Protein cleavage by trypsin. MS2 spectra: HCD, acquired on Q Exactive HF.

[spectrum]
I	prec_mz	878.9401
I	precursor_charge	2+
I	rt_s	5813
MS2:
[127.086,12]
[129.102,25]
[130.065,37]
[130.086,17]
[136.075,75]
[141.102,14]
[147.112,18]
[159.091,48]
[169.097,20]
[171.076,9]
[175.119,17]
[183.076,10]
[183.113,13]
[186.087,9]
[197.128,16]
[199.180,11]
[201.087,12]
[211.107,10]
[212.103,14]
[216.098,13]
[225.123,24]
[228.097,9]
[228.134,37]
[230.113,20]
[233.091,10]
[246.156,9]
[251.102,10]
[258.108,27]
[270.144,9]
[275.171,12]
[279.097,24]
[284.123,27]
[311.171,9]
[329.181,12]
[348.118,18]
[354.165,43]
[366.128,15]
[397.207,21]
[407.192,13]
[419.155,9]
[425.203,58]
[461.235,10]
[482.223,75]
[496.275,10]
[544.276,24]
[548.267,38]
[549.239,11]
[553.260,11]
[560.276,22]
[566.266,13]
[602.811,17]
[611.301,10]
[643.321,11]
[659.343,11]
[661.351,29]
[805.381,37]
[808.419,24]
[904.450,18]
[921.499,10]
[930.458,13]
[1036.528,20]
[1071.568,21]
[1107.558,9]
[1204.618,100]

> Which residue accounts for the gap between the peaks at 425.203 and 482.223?
The gap equals 57.020 and corresponds to glycine (G), which has a residue mass of 57.021.

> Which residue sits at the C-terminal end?
K, that is, lysine.

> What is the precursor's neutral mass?
The expression (m/z − 1.00728) × 2 evaluates to 1755.866 Da.

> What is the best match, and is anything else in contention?
(-17.03)-QIEAGAPADLFISADQK
Confidence: 0.99
Other possibilities: n/a

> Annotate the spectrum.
{"1204.618": "y11", "482.223": "b5", "425.203": "b4", "354.165": "b3", "548.267": "y5", "661.351": "y6", "258.108": "int. EAG", "284.123": "int. PAD", "129.102": "y1-18", "225.123": "b2", "808.419": "y7", "544.276": "int. PADLF", "397.207": "a4", "1036.528": "y9", "147.112": "y1", "602.811": "y11^2+", "130.086": "y1-17", "197.128": "a2", "407.192": "b4-18", "275.171": "y2", "553.260": "b6", "461.235": "y4", "921.499": "y8", "1107.558": "y10"}

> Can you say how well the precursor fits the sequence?
Theory gives m/z 878.9412; the error is then -1.3 ppm.

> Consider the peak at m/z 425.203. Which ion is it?
mz=425.203; ion=b4; description=the first 4 residues (QIEA), charge 1+

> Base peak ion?
m/z: 1204.618 | Ion: y11 | Description: the last 11 residues (PADLFISADQK), charge 1+